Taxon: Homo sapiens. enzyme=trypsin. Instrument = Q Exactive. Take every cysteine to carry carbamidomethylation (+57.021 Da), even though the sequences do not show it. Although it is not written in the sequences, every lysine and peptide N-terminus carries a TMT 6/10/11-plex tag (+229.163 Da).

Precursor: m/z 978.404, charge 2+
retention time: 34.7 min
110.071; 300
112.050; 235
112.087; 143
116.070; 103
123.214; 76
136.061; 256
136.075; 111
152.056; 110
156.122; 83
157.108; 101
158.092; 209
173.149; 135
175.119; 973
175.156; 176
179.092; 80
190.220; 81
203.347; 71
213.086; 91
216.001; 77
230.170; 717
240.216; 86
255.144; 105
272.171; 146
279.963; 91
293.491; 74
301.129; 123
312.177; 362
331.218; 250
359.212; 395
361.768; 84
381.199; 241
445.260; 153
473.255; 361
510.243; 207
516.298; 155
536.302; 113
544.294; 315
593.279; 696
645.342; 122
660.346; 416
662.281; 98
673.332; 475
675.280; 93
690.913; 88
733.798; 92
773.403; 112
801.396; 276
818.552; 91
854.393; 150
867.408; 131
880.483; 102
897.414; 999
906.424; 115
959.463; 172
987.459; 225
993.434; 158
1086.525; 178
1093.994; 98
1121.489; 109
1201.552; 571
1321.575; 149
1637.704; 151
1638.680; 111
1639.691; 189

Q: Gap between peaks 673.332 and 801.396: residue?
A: Gap of 128.064 observed, consistent with residue mass 128.059 for glutamine (Q).

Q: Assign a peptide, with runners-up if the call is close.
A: ENAEQGEVDM(+15.99)ES(+79.97)HR - secure, 99%

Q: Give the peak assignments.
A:
110.071 → imm(H)
112.087 → imm(R-NH3)
157.108 → y1-H2O
158.092 → y1-NH3
175.119 → y1
230.170 → whole tag
312.177 → y2
331.218 → a1
359.212 → b1
381.199 → y3-H3PO4
445.260 → a2
473.255 → b2
510.243 → y4-H3PO4
516.298 → a3
544.294 → b3
645.342 → a4
673.332 → b4
773.403 → a5
801.396 → b5
959.463 → a7
987.459 → b7
1086.525 → b8
1201.552 → b9

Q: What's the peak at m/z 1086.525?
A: Assignment for m/z 1086.525: b8, i.e. the first 8 residues (ENAEQGEV), charge 1+.

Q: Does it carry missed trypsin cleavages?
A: Missed cleavages: none.

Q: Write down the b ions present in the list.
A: b1, b2, b3, b4, b5, b7, b8 and b9.

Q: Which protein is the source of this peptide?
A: CD99 antigen (CD99, P14209), residues 157 to 170.